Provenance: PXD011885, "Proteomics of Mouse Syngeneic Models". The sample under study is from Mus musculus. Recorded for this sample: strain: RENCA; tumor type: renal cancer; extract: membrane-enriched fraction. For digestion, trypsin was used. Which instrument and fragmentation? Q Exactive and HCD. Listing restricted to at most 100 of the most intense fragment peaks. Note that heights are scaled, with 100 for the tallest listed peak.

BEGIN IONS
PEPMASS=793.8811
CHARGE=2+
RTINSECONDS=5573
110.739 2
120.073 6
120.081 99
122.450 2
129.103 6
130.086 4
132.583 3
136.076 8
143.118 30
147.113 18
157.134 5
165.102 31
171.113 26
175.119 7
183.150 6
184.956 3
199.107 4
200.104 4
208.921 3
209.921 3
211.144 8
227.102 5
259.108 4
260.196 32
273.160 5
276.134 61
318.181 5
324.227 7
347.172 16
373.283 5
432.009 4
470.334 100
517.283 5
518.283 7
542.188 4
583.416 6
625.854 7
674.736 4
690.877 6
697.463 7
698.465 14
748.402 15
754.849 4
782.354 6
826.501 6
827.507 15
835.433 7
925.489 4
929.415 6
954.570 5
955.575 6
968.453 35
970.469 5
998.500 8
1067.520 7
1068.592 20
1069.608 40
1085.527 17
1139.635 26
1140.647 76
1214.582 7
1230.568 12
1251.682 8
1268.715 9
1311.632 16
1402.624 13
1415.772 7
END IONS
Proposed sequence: GAFPESYSPTVFER
Estimated probability: 99%
Modified residues: none
Chemical formula: C73H103N17O23
Theoretical neutral mass: 1585.7413 Da
Precursor mass error: +4.0 ppm
Share of listed intensity explained: 26%
Bonds covered: 7 of 13
Protein match: Rho-related GTP-binding protein RhoD (Rhod, P97348)
Protein positions: 40-53
Fragment ions:
175.119	y1
748.402	y6
835.433	y7
998.500	y8
1085.527	y9
1214.582	y10
1311.632	y11
276.134	b3
1067.520	y9-H2O
120.081	F immonium
136.076	Y immonium